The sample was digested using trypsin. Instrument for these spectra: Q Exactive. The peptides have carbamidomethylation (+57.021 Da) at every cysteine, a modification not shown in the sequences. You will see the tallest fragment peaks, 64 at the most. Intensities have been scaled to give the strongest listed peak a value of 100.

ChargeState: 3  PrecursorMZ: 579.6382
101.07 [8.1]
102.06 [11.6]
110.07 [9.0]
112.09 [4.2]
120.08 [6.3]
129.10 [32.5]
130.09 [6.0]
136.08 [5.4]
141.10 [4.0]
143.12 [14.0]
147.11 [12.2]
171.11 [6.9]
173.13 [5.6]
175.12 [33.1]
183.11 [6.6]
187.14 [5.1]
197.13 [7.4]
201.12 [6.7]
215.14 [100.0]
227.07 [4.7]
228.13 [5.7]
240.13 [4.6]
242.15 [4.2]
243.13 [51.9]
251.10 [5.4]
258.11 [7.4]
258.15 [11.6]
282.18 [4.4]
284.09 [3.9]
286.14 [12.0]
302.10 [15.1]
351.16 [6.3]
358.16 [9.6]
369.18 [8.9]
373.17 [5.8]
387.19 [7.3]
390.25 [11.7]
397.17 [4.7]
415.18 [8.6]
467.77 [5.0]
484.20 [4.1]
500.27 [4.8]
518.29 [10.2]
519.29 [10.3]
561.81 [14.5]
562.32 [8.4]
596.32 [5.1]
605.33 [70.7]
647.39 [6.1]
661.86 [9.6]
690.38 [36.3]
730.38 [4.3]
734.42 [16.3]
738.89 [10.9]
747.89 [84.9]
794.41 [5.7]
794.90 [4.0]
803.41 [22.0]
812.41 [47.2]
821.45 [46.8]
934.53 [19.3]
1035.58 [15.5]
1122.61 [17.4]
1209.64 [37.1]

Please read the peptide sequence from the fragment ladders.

From precursor m/z 579.6382 and charge 3+, the neutral mass comes to 1735.893 Da.

The y ladder begins at 19.018 (water plus a proton) and is read from the C-terminus:
y1 175.12: +156.10 = R
y3 390.25: +215.13 = tentatively K + S, order unknown
y4 519.29: +129.04 = E
y5 647.39: +128.10 = K
y6 734.42: +87.03 = S
y7 821.45: +87.03 = S
y8 934.53: +113.08 = L/I
y9 1035.58: +101.05 = T
y10 1122.61: +87.03 = S
y11 1209.64: +87.03 = S
The gap from the last y ion to the whole peptide (MH+) is 527.26, which corresponds to an unassigned stretch

For the b series, read from the N-terminus and start from a proton (1.007):
b2 243.13: +242.12 = tentatively E + L/I, or K + N, order unknown
b3 358.16: +115.03 = D
b4 415.18: +57.02 = G

Between the cleavages of b 415.18 and y 1209.64, by the precursor mass: 113.09 = L/I

Together the steps give {242.12}DGLSSTLSSKE{215.13}R, with each open stretch written as its mass. L = Leu or Ile.

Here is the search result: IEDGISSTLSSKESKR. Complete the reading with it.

IE weighs 242.127, for the gap of 242.12.
SK weighs 215.127, for the gap of 215.13.
The whole peptide comes to 1735.895 Da, against 1735.893 measured.

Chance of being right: 0.99
Ions assigned: 102.06 = Imm-E, 112.09 = Imm-R-NH3, 143.12 = GI-CO internal, 171.11 = GI internal, 173.13 = IS-CO internal, 175.12 = y1, 183.11 = IS-H2O internal, 201.12 = IS internal, 215.14 = a2, 240.13 = KE-H2O internal, 243.13 = b2, 258.15 = KE internal, 284.09 = EDG-H2O internal, 286.14 = DGI internal, 302.10 = EDG internal, 358.16 = b3, 373.17 = DGIS internal, 387.19 = a4, 390.25 = y3, 397.17 = b4-H2O, 415.18 = b4, 467.77 = y8 2+, 518.29 = y9 2+, 519.29 = y4, 561.81 = y10 2+, 596.32 = y11-H2O 2+, 605.33 = y11 2+, 647.39 = y5, 661.86 = y12 2+, 690.38 = y13 2+, 734.42 = y6, 738.89 = y14-H2O 2+, 747.89 = y14 2+, 803.41 = y15-H2O 2+, 812.41 = y15 2+, 821.45 = y7, 934.53 = y8, 1035.58 = y9, 1122.61 = y10, 1209.64 = y11